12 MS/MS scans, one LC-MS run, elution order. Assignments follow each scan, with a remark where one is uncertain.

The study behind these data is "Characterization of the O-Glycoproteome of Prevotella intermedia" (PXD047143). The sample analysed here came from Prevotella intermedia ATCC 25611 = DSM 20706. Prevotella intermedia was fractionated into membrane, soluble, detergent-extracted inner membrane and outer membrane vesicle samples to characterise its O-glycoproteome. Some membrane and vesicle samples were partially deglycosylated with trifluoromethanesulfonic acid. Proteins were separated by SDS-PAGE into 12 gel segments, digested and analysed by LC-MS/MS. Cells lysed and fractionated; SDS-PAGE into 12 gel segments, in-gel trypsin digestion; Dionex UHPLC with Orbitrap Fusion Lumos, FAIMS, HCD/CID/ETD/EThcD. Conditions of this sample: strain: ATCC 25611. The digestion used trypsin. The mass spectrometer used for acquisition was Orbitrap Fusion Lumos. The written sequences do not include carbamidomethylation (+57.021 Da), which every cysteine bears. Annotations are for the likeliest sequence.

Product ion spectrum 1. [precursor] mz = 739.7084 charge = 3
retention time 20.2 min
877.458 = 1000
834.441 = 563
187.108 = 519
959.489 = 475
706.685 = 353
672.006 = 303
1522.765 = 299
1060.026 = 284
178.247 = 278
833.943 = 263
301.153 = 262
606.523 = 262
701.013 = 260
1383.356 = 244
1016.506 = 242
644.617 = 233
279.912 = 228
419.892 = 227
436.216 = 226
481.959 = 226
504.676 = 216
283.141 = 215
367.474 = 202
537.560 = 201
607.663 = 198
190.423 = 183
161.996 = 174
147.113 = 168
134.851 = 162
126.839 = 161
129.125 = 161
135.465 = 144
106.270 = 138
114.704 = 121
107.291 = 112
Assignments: no assignments
Leading candidate: unassigned

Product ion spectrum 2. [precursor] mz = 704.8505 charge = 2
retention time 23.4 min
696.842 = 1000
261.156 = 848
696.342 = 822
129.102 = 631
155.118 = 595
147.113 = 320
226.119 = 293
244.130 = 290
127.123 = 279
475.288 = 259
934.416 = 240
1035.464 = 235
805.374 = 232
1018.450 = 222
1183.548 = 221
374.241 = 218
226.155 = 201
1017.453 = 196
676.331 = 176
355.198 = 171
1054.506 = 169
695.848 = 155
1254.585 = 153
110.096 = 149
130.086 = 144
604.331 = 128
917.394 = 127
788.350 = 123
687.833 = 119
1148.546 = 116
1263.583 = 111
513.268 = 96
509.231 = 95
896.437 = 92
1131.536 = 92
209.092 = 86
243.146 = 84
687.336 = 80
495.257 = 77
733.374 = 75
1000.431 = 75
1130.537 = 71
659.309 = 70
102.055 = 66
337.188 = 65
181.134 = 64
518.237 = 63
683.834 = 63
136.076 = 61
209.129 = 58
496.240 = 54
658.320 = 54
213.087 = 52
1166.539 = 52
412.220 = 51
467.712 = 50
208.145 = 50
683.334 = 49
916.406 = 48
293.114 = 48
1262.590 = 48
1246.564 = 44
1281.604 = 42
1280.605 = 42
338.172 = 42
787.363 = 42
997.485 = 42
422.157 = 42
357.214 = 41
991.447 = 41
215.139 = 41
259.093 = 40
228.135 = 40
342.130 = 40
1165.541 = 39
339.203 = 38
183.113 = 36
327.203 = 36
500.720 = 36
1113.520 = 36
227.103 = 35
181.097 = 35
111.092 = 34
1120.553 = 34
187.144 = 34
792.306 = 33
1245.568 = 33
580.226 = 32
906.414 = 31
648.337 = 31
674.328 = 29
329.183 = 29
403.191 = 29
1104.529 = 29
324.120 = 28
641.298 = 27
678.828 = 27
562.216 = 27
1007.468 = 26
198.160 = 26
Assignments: 147.113 -> y1; 374.241 -> y3; 1035.464 -> b8; 1148.546 -> b9; 1262.590 -> b10; 129.102 -> y1-H2O; 130.086 -> y1-NH3; 243.146 -> y2-H2O; 244.130 -> y2-NH3; 357.214 -> y3-NH3; 1017.453 -> b8-H2O; 1130.537 -> b9-H2O; 1245.568 -> b10-NH3; 1007.468 -> a8; 1120.553 -> a9; 695.848 -> p-H2O(2+); 696.342 -> p-NH3(2+); 102.055 -> immonium E; 136.076 -> immonium Y; 696.842 -> p-NH3(2+) 13C; 1018.450 -> b8-H2O 13C; 1131.536 -> b9-H2O 13C; 1246.564 -> b10-NH3 13C
Leading candidate: IFCPPYEQLNK (0.15); alternatively IFCPPYELQNK (0.10); alternatively EEYENRLITNK (0.05)

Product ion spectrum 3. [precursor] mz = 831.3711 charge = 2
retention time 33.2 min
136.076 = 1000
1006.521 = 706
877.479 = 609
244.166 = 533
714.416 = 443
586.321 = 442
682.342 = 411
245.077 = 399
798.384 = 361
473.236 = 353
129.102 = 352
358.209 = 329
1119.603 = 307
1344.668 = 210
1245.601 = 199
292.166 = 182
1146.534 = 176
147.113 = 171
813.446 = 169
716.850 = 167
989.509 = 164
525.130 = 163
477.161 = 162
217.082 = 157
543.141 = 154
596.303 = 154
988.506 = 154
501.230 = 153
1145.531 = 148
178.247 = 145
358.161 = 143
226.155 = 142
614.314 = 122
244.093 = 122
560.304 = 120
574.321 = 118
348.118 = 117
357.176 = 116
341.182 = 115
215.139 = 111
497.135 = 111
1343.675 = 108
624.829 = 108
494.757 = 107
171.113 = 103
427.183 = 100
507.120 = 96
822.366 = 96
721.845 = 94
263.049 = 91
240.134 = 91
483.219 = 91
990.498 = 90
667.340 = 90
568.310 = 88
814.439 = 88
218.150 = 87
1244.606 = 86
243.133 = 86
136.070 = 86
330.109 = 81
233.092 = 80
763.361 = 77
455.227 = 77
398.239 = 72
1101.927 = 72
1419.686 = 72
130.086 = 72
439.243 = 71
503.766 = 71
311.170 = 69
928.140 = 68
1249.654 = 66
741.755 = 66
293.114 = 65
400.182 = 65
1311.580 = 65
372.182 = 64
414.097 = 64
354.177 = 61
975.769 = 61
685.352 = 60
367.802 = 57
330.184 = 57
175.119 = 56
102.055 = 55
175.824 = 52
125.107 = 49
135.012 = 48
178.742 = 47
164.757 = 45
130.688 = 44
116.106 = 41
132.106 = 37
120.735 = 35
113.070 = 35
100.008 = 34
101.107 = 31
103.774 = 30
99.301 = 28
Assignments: no assignments
Leading candidate: no reliable match

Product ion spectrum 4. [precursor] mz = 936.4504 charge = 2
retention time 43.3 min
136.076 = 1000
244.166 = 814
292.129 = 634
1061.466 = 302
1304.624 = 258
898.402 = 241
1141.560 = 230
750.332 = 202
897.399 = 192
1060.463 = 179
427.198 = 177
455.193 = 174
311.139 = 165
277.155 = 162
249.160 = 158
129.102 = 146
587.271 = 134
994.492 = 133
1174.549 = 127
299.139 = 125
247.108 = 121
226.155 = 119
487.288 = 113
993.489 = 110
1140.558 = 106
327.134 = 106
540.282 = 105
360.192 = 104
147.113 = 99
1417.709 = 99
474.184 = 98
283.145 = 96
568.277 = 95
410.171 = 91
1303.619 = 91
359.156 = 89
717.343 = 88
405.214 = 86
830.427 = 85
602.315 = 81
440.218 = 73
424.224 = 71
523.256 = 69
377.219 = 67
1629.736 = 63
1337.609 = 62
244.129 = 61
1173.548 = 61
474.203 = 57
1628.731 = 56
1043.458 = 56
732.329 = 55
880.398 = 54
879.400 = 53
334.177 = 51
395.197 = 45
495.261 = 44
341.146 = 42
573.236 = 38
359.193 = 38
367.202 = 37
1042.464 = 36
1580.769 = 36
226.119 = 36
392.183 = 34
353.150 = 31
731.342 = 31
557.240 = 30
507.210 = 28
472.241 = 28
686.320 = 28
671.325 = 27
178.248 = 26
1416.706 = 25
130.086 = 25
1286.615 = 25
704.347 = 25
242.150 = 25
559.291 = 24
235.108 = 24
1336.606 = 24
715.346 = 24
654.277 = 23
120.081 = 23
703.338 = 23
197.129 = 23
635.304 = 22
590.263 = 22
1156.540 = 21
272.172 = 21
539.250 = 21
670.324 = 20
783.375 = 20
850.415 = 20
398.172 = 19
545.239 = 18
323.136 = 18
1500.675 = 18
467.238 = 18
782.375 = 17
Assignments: no assignments
Leading candidate: no peptide assigned

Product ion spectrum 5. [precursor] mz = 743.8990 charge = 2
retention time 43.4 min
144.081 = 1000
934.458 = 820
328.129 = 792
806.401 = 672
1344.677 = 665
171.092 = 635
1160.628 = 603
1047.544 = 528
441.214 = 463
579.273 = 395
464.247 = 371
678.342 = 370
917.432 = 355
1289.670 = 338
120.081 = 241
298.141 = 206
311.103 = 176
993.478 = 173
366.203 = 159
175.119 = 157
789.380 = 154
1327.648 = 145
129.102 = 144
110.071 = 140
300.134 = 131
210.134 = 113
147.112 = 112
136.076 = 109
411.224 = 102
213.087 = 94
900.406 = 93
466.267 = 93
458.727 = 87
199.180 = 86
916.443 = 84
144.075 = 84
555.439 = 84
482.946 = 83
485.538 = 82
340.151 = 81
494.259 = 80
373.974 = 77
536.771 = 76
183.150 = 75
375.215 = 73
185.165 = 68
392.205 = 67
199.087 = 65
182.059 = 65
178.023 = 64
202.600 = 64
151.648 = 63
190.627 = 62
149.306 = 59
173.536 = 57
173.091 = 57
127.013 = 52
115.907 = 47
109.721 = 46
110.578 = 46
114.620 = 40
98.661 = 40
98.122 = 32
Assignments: no assignments
Leading candidate: unidentified

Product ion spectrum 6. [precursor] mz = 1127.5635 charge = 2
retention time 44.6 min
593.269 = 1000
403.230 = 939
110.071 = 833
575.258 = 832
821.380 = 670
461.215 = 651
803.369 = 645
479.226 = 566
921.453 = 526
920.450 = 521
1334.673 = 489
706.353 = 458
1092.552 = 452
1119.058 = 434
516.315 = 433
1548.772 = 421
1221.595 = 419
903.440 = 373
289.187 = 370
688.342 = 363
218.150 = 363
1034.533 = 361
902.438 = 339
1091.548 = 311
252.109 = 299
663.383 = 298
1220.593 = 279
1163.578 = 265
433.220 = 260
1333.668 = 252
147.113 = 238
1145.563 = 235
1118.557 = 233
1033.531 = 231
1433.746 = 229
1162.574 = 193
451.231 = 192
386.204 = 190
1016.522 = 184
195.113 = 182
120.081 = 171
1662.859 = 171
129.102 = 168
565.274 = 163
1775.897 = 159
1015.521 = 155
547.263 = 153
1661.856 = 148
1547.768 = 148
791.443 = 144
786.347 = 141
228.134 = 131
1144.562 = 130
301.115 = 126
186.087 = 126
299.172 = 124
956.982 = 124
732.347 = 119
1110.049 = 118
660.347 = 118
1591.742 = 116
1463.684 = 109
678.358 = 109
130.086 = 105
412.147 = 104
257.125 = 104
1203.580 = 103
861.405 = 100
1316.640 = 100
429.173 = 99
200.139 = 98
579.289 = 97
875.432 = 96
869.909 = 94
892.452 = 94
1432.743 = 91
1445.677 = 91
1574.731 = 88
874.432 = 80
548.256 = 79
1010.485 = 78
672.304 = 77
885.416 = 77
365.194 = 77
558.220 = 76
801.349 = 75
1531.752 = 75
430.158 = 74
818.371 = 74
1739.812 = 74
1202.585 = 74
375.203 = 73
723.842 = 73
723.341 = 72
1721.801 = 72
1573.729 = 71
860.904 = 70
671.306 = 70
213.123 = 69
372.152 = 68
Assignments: no assignments
Leading candidate: no peptide assigned

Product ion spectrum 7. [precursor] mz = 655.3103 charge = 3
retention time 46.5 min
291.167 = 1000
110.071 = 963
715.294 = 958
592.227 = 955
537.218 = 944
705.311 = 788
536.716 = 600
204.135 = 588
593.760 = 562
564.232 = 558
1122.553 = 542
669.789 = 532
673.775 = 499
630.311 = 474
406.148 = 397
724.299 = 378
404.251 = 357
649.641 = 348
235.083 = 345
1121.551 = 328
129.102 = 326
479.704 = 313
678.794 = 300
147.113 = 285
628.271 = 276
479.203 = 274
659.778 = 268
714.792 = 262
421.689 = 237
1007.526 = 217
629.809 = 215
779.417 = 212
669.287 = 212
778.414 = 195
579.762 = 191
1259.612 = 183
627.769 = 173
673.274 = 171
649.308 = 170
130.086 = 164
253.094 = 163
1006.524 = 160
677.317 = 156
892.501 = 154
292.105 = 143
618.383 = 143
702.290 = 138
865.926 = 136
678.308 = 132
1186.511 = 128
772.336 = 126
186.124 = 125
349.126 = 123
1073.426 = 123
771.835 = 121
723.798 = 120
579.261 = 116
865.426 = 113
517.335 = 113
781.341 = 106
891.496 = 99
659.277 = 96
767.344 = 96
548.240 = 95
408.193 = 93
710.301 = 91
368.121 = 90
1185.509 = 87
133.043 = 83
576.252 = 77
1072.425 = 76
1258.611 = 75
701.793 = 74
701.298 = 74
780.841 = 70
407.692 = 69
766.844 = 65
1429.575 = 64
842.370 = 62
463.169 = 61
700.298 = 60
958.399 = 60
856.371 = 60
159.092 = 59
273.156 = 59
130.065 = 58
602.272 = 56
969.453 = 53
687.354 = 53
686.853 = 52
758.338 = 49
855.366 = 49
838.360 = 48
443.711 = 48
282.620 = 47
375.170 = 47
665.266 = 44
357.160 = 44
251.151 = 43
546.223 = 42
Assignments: no assignments
Leading candidate: unidentified

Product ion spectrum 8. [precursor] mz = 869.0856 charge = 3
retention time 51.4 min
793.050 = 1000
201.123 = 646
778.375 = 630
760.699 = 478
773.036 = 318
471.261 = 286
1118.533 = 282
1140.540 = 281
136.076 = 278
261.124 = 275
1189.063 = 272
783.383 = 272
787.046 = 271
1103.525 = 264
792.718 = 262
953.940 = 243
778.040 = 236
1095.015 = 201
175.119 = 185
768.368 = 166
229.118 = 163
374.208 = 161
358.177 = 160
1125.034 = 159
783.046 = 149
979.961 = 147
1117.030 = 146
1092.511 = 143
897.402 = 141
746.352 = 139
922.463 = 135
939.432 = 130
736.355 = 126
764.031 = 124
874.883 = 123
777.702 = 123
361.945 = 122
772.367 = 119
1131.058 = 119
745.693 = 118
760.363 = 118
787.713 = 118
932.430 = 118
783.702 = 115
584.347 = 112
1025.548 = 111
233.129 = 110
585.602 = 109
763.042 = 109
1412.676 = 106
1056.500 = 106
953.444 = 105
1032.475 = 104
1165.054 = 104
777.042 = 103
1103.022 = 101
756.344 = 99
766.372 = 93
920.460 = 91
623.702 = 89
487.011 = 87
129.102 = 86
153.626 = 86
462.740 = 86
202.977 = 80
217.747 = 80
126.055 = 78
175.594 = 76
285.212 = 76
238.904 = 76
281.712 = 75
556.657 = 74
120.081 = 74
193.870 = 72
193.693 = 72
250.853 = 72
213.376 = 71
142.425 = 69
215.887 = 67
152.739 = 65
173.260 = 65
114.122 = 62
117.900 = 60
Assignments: no assignments
Leading candidate: unassigned

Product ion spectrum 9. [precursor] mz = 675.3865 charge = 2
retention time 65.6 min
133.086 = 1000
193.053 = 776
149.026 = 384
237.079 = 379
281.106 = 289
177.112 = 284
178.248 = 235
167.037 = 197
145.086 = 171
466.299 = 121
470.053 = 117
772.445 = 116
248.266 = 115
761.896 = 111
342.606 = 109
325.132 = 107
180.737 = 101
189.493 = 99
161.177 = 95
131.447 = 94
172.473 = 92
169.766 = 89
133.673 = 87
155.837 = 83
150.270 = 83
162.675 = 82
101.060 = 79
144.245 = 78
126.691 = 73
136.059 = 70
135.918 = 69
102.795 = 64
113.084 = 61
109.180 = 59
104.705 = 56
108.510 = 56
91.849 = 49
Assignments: no assignments
Leading candidate: unknown

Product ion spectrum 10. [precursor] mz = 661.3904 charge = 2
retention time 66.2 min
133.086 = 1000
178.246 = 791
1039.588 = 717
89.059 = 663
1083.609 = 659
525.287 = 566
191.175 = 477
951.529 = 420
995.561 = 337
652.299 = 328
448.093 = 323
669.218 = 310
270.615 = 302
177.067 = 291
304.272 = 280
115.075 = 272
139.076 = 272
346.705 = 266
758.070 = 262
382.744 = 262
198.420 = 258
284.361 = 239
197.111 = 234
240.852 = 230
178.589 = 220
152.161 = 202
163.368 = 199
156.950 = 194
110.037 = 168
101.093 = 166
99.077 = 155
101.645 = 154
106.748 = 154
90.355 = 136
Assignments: no assignments
Leading candidate: unidentified

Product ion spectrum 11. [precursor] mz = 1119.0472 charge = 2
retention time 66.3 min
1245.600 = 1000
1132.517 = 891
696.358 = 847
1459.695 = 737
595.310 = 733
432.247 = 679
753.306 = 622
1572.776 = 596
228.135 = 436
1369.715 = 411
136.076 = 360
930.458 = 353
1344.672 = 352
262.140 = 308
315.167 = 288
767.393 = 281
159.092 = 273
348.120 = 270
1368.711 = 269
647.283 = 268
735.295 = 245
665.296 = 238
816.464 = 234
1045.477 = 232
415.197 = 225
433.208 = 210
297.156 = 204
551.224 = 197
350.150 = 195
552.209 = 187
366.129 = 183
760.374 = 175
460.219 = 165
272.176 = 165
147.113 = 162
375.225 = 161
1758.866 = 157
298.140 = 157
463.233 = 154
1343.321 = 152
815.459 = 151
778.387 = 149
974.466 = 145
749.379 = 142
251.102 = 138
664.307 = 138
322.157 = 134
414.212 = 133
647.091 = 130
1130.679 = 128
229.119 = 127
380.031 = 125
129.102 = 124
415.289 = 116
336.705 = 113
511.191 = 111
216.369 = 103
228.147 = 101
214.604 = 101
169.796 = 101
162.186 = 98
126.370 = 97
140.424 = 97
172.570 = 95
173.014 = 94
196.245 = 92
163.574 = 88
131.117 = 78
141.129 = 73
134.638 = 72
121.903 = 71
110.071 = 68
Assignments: no assignments
Leading candidate: not identified
A peptide near this m/z would explain some peaks: LNSYWLDVLSDYATYGIDK, 2+, precursor 1118.55. Ions: 147.113 -> y1; 228.135 -> b2; 262.140 -> y2; 315.167 -> b3; 375.225 -> y3; 432.247 -> y4; 595.310 -> y5; 664.307 -> b5; 696.358 -> y6; 767.393 -> y7; 930.458 -> y8; 1045.477 -> y9; 1132.517 -> y10; 1245.600 -> y11; 1344.672 -> y12; 1459.695 -> y13; 1572.776 -> y14; 1758.866 -> y15

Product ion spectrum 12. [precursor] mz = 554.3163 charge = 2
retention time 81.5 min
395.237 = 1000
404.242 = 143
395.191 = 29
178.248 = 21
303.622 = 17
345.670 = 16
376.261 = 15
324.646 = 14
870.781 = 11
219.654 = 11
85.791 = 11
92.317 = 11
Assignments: no assignments
Leading candidate: unknown